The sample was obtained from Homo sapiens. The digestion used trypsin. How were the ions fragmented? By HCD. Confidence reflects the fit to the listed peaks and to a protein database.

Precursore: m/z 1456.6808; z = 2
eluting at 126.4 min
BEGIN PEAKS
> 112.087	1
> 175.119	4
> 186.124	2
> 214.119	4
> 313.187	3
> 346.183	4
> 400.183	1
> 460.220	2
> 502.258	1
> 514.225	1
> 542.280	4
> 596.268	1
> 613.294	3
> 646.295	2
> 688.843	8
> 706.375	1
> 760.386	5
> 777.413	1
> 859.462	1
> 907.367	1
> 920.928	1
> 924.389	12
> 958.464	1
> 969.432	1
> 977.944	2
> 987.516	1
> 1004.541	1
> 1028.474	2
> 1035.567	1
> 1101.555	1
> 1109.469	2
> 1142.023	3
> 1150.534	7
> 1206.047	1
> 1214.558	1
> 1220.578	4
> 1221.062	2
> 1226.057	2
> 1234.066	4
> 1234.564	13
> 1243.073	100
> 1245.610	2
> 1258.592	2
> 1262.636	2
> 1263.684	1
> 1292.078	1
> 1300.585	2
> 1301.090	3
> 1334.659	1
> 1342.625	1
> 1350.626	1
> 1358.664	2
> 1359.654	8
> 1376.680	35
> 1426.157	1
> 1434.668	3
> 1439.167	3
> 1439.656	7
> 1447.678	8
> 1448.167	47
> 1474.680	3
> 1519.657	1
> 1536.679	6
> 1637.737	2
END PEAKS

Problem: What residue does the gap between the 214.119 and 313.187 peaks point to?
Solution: The match is valine (V): gap 99.068, residue mass 99.068.

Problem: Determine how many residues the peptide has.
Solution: Residue count: 26.

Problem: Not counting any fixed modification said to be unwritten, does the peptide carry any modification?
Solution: No reportable modification.

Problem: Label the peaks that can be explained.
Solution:
y1 +R	175.12
y3 +GN	346.18
y6 +FGR	706.38
y7 +A	777.41
y9 +QV	1004.54
y12 +GSN	1262.64
y13 +N	1376.68
y13 2+	688.84
y16 2+ +WYD	920.93
y17 2+ +N	977.94
y18 2+ +T	1028.47
y20 2+ +PF	1150.53
y21 2+ +Q	1214.56
y22 2+ +G	1243.07
y23 2+ +D	1300.59
b2 +NV	214.12
b3 +V	313.19
b6 +DGQ	613.29
b9 +PFT	958.46
b11 +NW	1258.59
b13 +YD	1536.68
y5-NH3	542.28
y7-NH3	760.39
y8-NH3	859.46
y9-NH3	987.52
y10-NH3	1101.56
y12-NH3	1245.61
y13-H2O	1358.66
y13-NH3	1359.65
y14-NH3	1474.68
y15-NH3	1637.74
y17-NH3 2+	969.43
y20-NH3 2+	1142.02
y21-NH3 2+	1206.05
y22-H2O 2+	1234.07
y22-NH3 2+	1234.56
y23-NH3 2+	1292.08
b6-NH3	596.27
b13-NH3	1519.66
a2	186.12
prec-H2O 2+	1447.68
prec-NH3 2+	1448.17
VDGQ internal	400.18
PFTN internal	460.22
PFTNW internal	646.30
immonium R-NH3	112.09
y23 2+ M+1	1301.09

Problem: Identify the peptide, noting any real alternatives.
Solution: NVVDGQPFTNWYDNGSNQVAFGRGNR, confident

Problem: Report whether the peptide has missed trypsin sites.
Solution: Cleavage was missed after R23, for a total of 1.

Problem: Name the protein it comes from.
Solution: Pancreatic alpha-amylase (AMY2A, P04746), residues 414 to 439; it is shared, with other genes numbering 4.